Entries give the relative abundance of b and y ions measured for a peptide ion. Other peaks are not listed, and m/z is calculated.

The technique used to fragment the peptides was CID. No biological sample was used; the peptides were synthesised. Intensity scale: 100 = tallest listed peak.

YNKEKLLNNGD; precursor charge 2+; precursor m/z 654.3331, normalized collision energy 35
278.1135, int 26.3 (b2)
305.1092, int 10.5 (y3)
406.2085, int 15.8 (b3)
419.1521, int 26.3 (y4)
502.2822, int 10.5 (b8++)
515.7800, int 89.5 (y9++)
532.2361, int 36.8 (y5)
535.2511, int 52.6 (b4)
559.3036, int 42.1 (b9++)
572.8015, int 36.8 (y10++)
587.8144, int 42.1 (b10++)
645.3203, int 100.0 (y6)
663.3461, int 15.8 (b5)
773.4152, int 57.9 (y7)
776.4301, int 42.1 (b6)
889.5142, int 100.0 (b7)
902.4578, int 94.7 (y8)
1003.5571, int 31.6 (b8)
1030.5527, int 63.1 (y9)

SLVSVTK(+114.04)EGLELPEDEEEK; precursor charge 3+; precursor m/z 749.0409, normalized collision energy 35
276.1554, int 3.0 (y2)
300.1918, int 11.0 (b3)
325.1374, int 3.0 (y5++)
387.2238, int 6.0 (b4)
389.6587, int 3.0 (y6++)
405.1980, int 3.0 (y3)
415.2425, int 5.0 (b7++)
438.1851, int 47.0 (y7++)
479.7638, int 3.0 (b8++)
486.2922, int 17.0 (b5)
494.7271, int 16.0 (y8++)
508.2746, int 4.0 (b9++)
534.2406, int 4.0 (y4)
559.2484, int 8.0 (y9++)
564.8166, int 5.0 (b10++)
587.3399, int 10.0 (b6)
615.7905, int 8.0 (y10++)
629.3379, int 23.0 (b11++)
644.3011, int 11.0 (y11++)
649.2675, int 14.0 (y5)
685.8799, int 44.0 (b12++)
708.8224, int 16.0 (y12++)
734.4063, int 16.0 (b13++)
778.3101, int 9.0 (y6)
798.9276, int 5.0 (b14++)
829.4778, int 18.0 (b7)
856.4411, int 7.0 (b15++)
875.3629, int 100.0 (y7)
880.4153, int 67.0 (y14++)
920.9623, int 9.0 (b16++)
929.9495, int 15.0 (y15++)
958.5204, int 12.0 (b8)
973.4655, int 68.0 (y16++)
985.4836, int 5.0 (b17++)
988.4470, int 20.0 (y8)
1015.5419, int 7.0 (b9)
1022.9997, int 68.0 (y17++)
1050.0050, int 4.0 (b18++)
1079.5417, int 3.0 (y18++)
1117.4895, int 7.0 (y9)
1128.6259, int 6.0 (b10)
1257.6685, int 7.0 (b11)
1287.5951, int 1.0 (y11)
1370.7526, int 8.0 (b12)

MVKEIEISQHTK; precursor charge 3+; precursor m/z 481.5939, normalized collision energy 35
147.1128, int 2.0 (y1)
231.1162, int 13.0 (b2)
248.1605, int 13.0 (y2)
257.1426, int 1.0 (y4++)
300.6586, int 14.0 (y5++)
301.1725, int 5.0 (b5++)
357.2007, int 58.0 (y6++)
359.2112, int 2.0 (b3)
365.6938, int 16.0 (b6++)
385.2194, int 12.0 (y3)
421.7220, int 5.0 (y7++)
422.2359, int 12.0 (b7++)
465.7519, int 31.0 (b8++)
488.2537, int 6.0 (b4)
513.2780, int 14.0 (y4)
529.7812, int 2.0 (b9++)
542.7853, int 9.0 (y9++)
598.3106, int 49.0 (b10++)
600.3100, int 98.0 (y5)
601.3378, int 61.0 (b5)
606.8328, int 100.0 (y10++)
648.8345, int 21.0 (b11++)
656.3670, int 85.0 (y11++)
713.3940, int 41.0 (y6)
730.3804, int 65.0 (b6)
842.4366, int 5.0 (y7)
843.4645, int 10.0 (b7)
955.5208, int 2.0 (y8)
1058.5551, int 2.0 (b9)
1084.5634, int 3.0 (y9)

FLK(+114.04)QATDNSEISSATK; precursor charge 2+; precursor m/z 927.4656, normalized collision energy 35
319.1976, int 5.0 (y3)
406.2296, int 12.0 (y4)
468.7353, int 2.0 (y9++)
493.2617, int 39.0 (y5)
503.2976, int 61.0 (b3)
606.3457, int 18.0 (y6)
631.3562, int 15.0 (b4)
681.3384, int 1.0 (b11++)
702.3933, int 23.0 (b5)
724.8544, int 2.0 (b12++)
735.3883, int 10.0 (y7)
768.3704, int 4.0 (b13++)
797.3893, int 100.0 (y14++)
803.4410, int 14.0 (b6)
822.4203, int 20.0 (y8)
854.4128, int 10.0 (b15++)
918.4680, int 38.0 (b7)
936.4633, int 27.0 (y9)
1032.5109, int 6.0 (b8)
1051.4902, int 37.0 (y10)
1119.5430, int 5.0 (b9)
1152.5378, int 70.0 (y11)
1223.5750, int 92.0 (y12)
1248.5854, int 7.0 (b10)
1351.6335, int 57.0 (y13)
1361.6696, int 25.0 (b11)
1448.7015, int 7.0 (b12)
1535.7336, int 4.0 (b13)
1593.7715, int 3.0 (y14)
1606.7708, int 7.0 (b14)
1707.8184, int 3.0 (b15)

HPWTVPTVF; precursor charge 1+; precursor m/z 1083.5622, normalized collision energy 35
421.1983, int 4.0 (b3)
463.2551, int 100.0 (y4)
522.2460, int 3.0 (b4)
562.3235, int 9.0 (y5)
621.3143, int 55.0 (b5)
663.3712, int 4.0 (y6)
718.3671, int 3.0 (b6)
819.4148, int 3.0 (b7)
849.4505, int 100.0 (y7)
918.4832, int 67.0 (b8)
946.5033, int 57.0 (y8)

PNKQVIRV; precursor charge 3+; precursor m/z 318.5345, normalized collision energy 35
212.1030, int 26.0 (b2)
234.6319, int 6.0 (b4++)
243.6736, int 12.0 (y4++)
274.1874, int 36.0 (y2)
284.1661, int 24.0 (b5++)
307.7029, int 20.0 (y5++)
340.1979, int 28.0 (b3)
340.7081, int 6.0 (b6++)
371.7503, int 18.0 (y6++)
387.2714, int 88.0 (y3)
418.7587, int 12.0 (b7++)
428.7718, int 100.0 (y7++)
468.2565, int 6.0 (b4)
486.3398, int 46.0 (y4)
614.3984, int 8.0 (y5)